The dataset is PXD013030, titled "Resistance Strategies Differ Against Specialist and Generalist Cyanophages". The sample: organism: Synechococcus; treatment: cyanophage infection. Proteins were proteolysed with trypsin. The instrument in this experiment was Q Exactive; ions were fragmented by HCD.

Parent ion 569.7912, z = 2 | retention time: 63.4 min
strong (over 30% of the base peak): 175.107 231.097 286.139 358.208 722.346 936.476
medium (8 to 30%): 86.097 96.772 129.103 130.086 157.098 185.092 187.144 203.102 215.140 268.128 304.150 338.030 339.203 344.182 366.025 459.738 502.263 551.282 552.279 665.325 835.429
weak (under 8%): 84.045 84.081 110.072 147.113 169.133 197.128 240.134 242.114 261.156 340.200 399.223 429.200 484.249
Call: TTTIGYGSPNK
Certainty: near certain
Also possible: nothing close
Modifications: none | Intensity explained: 74% | Cleavages seen: 8 of 10 | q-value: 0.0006 | Neutral mass: 1137.568 Da
Identified fragments: 147.11 is y1, 261.16 is y2, 358.21 is y3, 502.26 is y5, 665.33 is y6, 722.35 is y7, 835.43 is y8, 936.48 is y9, 203.10 is b2, 304.15 is b3, 129.10 is y1-H2O, 130.09 is y1-NH3, 340.20 is y3-H2O, 484.25 is y5-H2O, 459.74 is y9-H2O^2+, 185.09 is b2-H2O, 286.14 is b3-H2O, 399.22 is b4-H2O, 175.11 is a2, 187.14 is int. TI-CO, 197.13 is int. TI-H2O, 215.14 is int. TI, 242.11 is int. GSP, 84.08 is imm. K-NH3, 86.10 is imm. L/I